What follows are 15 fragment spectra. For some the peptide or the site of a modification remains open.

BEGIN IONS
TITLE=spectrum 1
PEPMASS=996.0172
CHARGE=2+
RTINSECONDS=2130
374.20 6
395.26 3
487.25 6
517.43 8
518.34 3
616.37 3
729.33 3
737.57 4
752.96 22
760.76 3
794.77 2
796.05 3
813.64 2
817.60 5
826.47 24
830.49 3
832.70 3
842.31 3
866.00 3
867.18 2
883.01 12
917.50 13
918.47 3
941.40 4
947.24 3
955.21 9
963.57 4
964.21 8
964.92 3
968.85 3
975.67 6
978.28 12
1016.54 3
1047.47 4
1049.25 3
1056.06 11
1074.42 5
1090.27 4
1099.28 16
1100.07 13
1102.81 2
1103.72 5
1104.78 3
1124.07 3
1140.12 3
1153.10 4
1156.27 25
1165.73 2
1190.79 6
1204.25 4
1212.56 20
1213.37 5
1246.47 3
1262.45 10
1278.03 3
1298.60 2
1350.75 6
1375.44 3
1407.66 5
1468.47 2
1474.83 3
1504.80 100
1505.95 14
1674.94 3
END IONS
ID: IILM[+15.9949]PGC[+57.0215]SSVSTLVAEAAR (confidence 0.99)
Molecular formula: C84H147N23O28S2
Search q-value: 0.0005
Assignments: 487.25 is b4, 517.43 is y5, 518.34 is y5 isotope, 616.37 is y6, 729.33 is y7, 752.96 is y15^2+, 813.64 is y8-17, 826.47 is y16^2+, 830.49 is y8, 883.01 is y17^2+, 917.50 is y9, 918.47 is y9 isotope, 975.67 is b9, 1016.54 is y10, 1074.42 is b10, 1103.72 is y11, 1104.78 is y11 isotope, 1190.79 is y12, 1262.45 is b12, 1350.75 is y13, 1407.66 is y14, 1474.83 is b14, 1504.80 is y15, 1505.95 is y15 isotope, 1674.94 is b16

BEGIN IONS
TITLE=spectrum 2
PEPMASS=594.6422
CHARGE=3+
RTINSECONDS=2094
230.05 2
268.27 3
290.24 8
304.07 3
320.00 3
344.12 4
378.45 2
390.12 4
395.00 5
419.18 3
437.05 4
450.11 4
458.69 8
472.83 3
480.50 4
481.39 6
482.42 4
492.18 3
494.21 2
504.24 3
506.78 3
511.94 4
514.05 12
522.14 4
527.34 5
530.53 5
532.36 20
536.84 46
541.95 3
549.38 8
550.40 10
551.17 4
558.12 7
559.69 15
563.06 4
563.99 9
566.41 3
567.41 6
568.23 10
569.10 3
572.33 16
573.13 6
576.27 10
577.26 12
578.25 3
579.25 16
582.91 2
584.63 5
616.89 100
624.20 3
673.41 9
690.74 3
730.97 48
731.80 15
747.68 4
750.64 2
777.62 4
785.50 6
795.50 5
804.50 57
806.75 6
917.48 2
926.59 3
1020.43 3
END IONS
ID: SSFDLPDTLQVPGLHR (confidence 0.99)
Molecular formula: C79H124N22O25
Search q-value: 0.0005
Assignments: 290.24 is y5^2+, 532.36 is b5-18, 536.84 is y14^3+, 550.40 is b5, 559.69 is y10-18^2+ or y15-18^3+, 568.23 is y10^2+, 579.25 is y5, 616.89 is y11^2+, 673.41 is y12^2+, 730.97 is y13^2+, 804.50 is y14^2+ or b15^2+

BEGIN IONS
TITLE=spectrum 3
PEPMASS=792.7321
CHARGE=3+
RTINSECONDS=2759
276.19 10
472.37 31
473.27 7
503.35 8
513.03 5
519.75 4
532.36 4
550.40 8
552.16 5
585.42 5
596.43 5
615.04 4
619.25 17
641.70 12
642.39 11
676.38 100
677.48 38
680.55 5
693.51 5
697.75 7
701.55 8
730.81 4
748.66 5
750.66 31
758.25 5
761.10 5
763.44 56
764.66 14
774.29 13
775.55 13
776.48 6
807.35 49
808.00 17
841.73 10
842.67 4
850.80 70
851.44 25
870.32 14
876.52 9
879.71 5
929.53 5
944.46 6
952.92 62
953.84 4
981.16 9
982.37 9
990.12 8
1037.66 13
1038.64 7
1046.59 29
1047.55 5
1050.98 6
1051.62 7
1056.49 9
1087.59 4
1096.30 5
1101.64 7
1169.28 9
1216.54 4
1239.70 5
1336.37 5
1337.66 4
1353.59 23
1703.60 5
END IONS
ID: NAVLDEANNDILAFLSGM[+15.9949]PVTR (confidence 0.99)
Molecular formula: C102H166N28O35S
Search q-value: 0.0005
Assignments: 276.19 is y2, 472.37 is y4, 473.27 is y4 isotope, 585.42 is b11^2+, 619.25 is y5, 641.70 is b12^2+, 642.39 is b6, 676.38 is y6, 750.66 is b14^2+, 763.44 is y7, 775.55 is y14^2+, 807.35 is b15^2+, 850.80 is b16^2+, 870.32 is b17-18^2+, 876.52 is y8, 879.71 is b17^2+, 952.92 is b18^2+, 981.16 is y18-18^2+, 990.12 is y18^2+, 1037.66 is y19-18^2+, 1046.59 is y19^2+, 1050.98 is b20^2+, 1056.49 is b10, 1096.30 is y20^2+, 1101.64 is b21^2+, 1353.59 is b13

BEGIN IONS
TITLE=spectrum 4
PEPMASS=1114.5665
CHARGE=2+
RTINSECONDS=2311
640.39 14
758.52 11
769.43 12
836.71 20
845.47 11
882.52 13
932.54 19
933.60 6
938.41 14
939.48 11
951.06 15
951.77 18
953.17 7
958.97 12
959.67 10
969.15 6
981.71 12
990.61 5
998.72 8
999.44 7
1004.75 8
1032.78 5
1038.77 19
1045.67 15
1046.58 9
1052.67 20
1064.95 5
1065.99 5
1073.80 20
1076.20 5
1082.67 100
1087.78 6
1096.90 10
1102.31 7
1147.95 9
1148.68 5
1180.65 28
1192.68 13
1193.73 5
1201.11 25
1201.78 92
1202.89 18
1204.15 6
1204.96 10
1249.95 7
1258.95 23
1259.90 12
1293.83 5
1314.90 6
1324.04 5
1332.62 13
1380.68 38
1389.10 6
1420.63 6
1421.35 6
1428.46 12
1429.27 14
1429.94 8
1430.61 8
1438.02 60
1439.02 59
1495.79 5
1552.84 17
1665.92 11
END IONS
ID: TM[+15.9949]TNVLGDSIGAAVIEHLSQR (confidence 0.90)
Molecular formula: C93H158N28O33S
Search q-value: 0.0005
Assignments: 640.39 is y5, 769.43 is y6, 882.52 is y7, 981.71 is y8 or y19-18^2+, 990.61 is y19^2+, 1052.67 is y9, 1148.68 is a12, 1180.65 is y11, 1293.83 is y12, 1380.68 is y13, 1495.79 is y14, 1552.84 is y15, 1665.92 is y16

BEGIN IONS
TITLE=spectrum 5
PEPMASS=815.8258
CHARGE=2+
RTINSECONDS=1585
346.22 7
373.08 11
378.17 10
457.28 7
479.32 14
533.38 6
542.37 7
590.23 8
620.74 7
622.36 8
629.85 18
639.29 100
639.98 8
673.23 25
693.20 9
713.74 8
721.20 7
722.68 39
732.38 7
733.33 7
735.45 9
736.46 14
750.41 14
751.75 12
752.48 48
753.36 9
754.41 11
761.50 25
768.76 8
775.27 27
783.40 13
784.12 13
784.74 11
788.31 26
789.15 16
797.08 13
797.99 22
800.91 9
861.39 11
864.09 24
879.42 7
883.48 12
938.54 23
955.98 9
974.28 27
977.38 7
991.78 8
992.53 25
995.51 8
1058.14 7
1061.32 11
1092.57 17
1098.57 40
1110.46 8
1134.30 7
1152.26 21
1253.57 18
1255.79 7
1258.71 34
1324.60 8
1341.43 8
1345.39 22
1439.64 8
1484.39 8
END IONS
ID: GEVSC[+57.0215]C[+57.0215]WIC[+57.0215]TAC[+57.0215]K (confidence 0.99)
Molecular formula: C65H103N19O22S4
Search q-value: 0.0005
Assignments: 378.17 is y3, 479.32 is y4, 533.38 is b5, 620.74 is y9-18^2+, 622.36 is y5-17, 629.85 is y9^2+, 639.29 is y5, 693.20 is b6, 722.68 is y11^2+, 735.45 is y6-17, 752.48 is y6, 753.36 is y6 isotope, 861.39 is b7-18, 879.42 is b7, 938.54 is y7, 992.53 is b8, 1098.57 is y8, 1253.57 is b10, 1258.71 is y9, 1324.60 is b11

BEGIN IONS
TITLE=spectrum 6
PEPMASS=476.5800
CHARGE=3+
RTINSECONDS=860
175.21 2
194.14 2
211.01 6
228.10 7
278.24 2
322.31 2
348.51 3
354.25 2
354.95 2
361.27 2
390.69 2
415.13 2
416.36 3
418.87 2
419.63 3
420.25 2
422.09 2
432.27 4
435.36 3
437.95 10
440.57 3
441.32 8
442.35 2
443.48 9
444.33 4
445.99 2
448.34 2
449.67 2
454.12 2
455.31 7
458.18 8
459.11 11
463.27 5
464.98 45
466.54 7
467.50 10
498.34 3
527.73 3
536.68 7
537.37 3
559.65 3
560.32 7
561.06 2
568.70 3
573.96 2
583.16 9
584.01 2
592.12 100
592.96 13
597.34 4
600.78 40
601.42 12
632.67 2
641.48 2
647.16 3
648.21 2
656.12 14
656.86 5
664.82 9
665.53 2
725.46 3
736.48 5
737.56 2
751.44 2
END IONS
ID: VQQM[+15.9949]AEQVHTLK (confidence 0.99)
Molecular formula: C60H102N18O20S
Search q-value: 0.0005
Assignments: 228.10 is b2, 361.27 is y3, 437.95 is y11-18^3+ or y11-17^3+, 463.27 is y8^2+, 498.34 is y4, 597.34 is y5, 600.78 is y10^2+, 656.12 is y11-18^2+, 664.82 is y11^2+, 725.46 is y6

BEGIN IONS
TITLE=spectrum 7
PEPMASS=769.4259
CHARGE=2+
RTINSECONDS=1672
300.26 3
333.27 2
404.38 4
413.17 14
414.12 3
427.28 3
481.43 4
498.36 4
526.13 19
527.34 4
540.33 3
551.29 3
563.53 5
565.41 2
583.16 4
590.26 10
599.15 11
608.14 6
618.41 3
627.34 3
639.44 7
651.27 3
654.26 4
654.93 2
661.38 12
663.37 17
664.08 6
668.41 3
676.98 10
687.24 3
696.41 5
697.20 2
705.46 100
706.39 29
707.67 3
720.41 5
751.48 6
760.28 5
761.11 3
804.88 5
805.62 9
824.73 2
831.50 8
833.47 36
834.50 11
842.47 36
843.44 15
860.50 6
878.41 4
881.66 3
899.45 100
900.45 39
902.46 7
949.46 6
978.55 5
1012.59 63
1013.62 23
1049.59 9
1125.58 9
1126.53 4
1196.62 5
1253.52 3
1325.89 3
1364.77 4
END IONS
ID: IVEAILGHPGFAASR (confidence 0.99)
Molecular formula: C70H112N20O19
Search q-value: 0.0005
Assignments: 333.27 is y3, 404.38 is y4, 413.17 is b4, 414.12 is b4 isotope, 498.36 is a5, 526.13 is b5, 551.29 is y5, 563.53 is y11^2+, 590.26 is y6-18, 599.15 is y12^2+, 608.14 is y6, 639.44 is b6, 663.37 is y13^2+, 668.41 is a7, 687.24 is y7-18, 696.41 is b7, 705.46 is y7, 706.39 is y7 isotope, 805.62 is a8, 833.47 is b8, 834.50 is b8 isotope, 842.47 is y8, 843.44 is y8 isotope, 899.45 is y9, 900.45 is y9 isotope, 1012.59 is y10, 1013.62 is y10 isotope, 1125.58 is y11, 1126.53 is y11 isotope, 1196.62 is y12

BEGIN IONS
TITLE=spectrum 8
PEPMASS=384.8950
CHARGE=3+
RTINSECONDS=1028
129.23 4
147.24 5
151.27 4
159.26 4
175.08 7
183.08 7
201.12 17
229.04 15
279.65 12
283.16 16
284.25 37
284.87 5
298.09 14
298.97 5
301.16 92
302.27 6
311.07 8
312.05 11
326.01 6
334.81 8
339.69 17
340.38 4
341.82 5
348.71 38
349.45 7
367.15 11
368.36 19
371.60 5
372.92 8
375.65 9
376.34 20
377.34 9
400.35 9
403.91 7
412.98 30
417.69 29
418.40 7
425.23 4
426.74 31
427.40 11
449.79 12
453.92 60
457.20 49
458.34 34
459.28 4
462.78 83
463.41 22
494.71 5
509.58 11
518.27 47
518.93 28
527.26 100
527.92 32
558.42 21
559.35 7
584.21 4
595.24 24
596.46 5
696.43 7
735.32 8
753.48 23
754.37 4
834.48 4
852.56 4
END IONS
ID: VERPLTGVPGK (confidence 0.99)
Molecular formula: C51H89N15O15
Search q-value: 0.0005
Assignments: 147.24 is y1, 201.12 is a2, 229.04 is b2 or y5^2+, 279.65 is y6^2+, 283.16 is y3-18, 298.09 is b5^2+, 301.16 is y3, 339.69 is b6-18^2+, 348.71 is b6^2+, 367.15 is b3-18, 368.36 is b7-18^2+, 375.65 is y8-18^2+, 400.35 is y4, 417.69 is b8-18^2+, 426.74 is b8^2+, 457.20 is y5, 462.78 is y9^2+, 527.26 is y10^2+, 558.42 is y6, 559.35 is y6 isotope, 595.24 is b5, 696.43 is b6, 735.32 is b7-18, 753.48 is b7, 754.37 is b7 isotope, 834.48 is b8-18, 852.56 is b8

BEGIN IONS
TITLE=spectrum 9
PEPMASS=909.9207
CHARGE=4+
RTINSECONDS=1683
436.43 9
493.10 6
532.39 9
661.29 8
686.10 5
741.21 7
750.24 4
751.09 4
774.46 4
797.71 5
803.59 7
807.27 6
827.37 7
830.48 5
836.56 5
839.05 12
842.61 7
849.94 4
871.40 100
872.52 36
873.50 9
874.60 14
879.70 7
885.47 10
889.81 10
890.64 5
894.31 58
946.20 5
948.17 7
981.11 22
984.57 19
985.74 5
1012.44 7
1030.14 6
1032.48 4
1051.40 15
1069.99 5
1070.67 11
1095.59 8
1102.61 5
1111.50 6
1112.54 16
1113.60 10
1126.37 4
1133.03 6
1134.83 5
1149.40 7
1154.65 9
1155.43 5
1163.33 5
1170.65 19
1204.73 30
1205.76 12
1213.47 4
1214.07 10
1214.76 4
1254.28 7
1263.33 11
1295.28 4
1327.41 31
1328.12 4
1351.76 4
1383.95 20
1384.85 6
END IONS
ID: KLEDAEKEEEQSM[+15.9949]LAM[+15.9949]EDEGTVQLPLEGHYR (confidence 0.99)
Molecular formula: C152H242N40O59S2
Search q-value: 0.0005
Assignments: 436.43 is y7^2+, 532.39 is y4, 661.29 is y5, 774.46 is y6, 839.05 is b14^2+, 871.40 is y7, 872.52 is y7 isotope, 874.60 is b15^2+, 885.47 is b23^3+, 948.17 is b16^2+, 981.11 is y17^2+, 984.57 is y8, 985.74 is y8 isotope, 1012.44 is b17^2+, 1051.40 is y27^3+, 1069.99 is b18^2+, 1095.59 is y9-17, 1112.54 is y9, 1113.60 is y9 isotope, 1204.73 is b21-18^2+, 1213.47 is b21^2+, 1263.33 is b22^2+, 1327.41 is b23^2+, 1351.76 is y12-18, 1383.95 is b24^2+

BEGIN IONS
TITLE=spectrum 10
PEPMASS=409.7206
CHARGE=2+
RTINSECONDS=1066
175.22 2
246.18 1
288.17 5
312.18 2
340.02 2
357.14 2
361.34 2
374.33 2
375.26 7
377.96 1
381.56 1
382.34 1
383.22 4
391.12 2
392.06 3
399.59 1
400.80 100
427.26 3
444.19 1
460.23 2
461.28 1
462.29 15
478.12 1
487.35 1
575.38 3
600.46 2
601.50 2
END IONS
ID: QDISSLR (confidence 0.98)
Molecular formula: C33H59N11O13
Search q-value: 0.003
Assignments: 340.02 is b3-17, 357.14 is b3, 375.26 is y3, 400.80 is parent-18^2+, 427.26 is b4-17, 462.29 is y4, 575.38 is y5

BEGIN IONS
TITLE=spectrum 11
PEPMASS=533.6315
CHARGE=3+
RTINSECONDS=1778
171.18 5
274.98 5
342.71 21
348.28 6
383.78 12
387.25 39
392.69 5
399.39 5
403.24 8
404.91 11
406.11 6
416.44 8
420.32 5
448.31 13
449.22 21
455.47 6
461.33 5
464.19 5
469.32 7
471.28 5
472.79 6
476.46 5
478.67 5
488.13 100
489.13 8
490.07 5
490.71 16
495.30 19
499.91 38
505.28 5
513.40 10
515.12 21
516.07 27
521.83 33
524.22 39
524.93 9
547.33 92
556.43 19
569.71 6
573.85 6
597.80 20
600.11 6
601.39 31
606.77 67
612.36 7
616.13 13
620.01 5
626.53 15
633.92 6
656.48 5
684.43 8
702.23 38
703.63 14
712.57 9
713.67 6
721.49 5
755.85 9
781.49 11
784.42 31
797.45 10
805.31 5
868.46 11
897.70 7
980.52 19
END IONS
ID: RADIGISALTITPDR (confidence 0.99)
Molecular formula: C68H119N21O23
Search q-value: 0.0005
Assignments: 383.78 is b8-18^2+, 387.25 is y3, 392.69 is b8^2+, 449.22 is b9^2+, 471.28 is y4-17, 488.13 is y4, 489.13 is y4 isotope, 490.71 is b10-18^2+, 495.30 is b5-18, 499.91 is b10^2+, 513.40 is b5, 547.33 is b11-18^2+, 556.43 is b11^2+, 597.80 is b12-18^2+, 601.39 is y5, 606.77 is b12^2+, 626.53 is b6, 684.43 is y6-18, 702.23 is y6, 784.42 is b8, 797.45 is y7-18, 897.70 is b9, 980.52 is b10-18

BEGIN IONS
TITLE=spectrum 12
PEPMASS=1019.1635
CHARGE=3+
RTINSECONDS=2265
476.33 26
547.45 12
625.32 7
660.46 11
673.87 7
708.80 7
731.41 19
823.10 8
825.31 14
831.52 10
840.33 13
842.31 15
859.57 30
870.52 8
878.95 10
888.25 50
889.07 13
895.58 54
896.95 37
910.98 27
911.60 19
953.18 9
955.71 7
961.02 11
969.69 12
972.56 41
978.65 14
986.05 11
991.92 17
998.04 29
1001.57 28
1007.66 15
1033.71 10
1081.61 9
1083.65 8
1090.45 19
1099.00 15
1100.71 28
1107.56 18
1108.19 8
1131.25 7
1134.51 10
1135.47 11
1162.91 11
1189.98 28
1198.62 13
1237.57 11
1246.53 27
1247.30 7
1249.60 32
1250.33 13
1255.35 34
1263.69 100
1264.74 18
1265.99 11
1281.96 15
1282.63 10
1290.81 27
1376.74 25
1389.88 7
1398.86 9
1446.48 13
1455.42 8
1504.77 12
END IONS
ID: QGENEHM[+15.9949]PVNNPSTQIYQLQALASELK (confidence 0.98)
Molecular formula: C130H207N37O46S
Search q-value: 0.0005
Assignments: 476.33 is y4, 547.45 is y5, 660.46 is y6, 731.41 is y7, 825.31 is b7-17, 831.52 is b15-18^2+, 840.33 is b15^2+, 842.31 is b7, 859.57 is y8, 895.58 is y16^2+, 896.95 is b16^2+, 972.56 is y9, 978.65 is b17^2+, 1083.65 is y10-17, 1099.00 is b19^2+, 1100.71 is y10, 1107.56 is y20^2+, 1134.51 is b10-18, 1135.47 is b10-17, 1162.91 is b20^2+, 1198.62 is b21^2+, 1249.60 is y22^2+, 1255.35 is b22^2+, 1263.69 is y11, 1264.74 is y11 isotope, 1290.81 is b23^2+, 1376.74 is y12, 1389.88 is b25-18^2+, 1398.86 is b25^2+, 1455.42 is b26^2+ or y26-18^2+, 1504.77 is y13

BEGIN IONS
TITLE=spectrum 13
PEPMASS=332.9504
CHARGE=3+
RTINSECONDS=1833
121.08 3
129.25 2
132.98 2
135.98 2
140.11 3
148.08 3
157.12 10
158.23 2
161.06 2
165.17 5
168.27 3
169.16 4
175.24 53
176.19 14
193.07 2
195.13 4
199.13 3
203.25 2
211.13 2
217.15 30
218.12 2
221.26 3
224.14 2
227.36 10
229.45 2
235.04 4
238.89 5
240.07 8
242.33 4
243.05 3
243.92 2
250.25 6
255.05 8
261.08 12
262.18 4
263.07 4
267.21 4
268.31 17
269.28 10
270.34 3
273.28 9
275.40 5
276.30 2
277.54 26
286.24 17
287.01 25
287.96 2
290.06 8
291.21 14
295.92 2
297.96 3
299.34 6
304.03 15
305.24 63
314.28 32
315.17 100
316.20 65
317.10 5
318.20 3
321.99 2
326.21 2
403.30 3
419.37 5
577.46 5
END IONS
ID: unassigned

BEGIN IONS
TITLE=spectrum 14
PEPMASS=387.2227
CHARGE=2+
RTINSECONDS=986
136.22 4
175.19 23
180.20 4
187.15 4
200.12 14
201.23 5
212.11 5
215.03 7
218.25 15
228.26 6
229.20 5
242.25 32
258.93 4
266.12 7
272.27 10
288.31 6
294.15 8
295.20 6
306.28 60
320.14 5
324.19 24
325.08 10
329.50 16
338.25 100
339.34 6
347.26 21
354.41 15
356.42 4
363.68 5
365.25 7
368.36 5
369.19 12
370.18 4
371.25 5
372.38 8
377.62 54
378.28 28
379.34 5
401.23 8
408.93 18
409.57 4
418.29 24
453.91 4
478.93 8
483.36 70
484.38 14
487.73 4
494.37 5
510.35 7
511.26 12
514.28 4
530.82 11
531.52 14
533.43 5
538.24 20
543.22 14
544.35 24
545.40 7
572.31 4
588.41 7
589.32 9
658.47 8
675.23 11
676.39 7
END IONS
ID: EILAEAK (confidence 0.65)
Assignments: 200.12 is y2-18, 218.25 is y2, 338.25 is b3-18, 347.26 is y3, 356.42 is b3, 378.28 is parent-18^2+, 401.23 is y4-17, 418.29 is y4, 531.52 is y5

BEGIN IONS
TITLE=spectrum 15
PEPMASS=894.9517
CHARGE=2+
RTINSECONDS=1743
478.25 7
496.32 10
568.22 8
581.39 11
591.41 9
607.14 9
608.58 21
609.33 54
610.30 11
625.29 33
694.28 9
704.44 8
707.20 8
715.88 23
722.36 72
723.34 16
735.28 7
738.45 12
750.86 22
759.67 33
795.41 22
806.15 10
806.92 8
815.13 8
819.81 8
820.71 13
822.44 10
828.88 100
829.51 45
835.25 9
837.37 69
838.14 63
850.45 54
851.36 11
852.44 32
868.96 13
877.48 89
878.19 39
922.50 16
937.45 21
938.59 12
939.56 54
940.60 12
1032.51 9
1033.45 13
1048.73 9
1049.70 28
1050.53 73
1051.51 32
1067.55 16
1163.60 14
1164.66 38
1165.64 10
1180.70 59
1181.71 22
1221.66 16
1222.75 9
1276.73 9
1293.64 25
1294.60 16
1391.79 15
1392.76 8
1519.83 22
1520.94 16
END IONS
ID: none found

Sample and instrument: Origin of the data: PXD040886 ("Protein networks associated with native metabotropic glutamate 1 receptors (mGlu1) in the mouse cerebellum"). The sample was sourced from Mus musculus. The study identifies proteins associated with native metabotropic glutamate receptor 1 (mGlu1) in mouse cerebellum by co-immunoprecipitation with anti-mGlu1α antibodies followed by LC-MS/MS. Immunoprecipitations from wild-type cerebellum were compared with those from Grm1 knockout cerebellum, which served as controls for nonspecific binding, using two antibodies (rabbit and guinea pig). Cerebellar P2 fractions solubilized in deoxycholate/NP-40/SDS, immunoprecipitated with anti-mGlu1α antibodies on Protein-A Dynabeads, short SDS-PAGE, in-gel trypsin digestion; nano-LC C18, LTQ Orbitrap XL, data-dependent top-10 CID, Sequest search. Proteins were digested with trypsin. The experiment used CID for fragmentation. Fragment masses are of low resolution, good to about 0.5 m/z.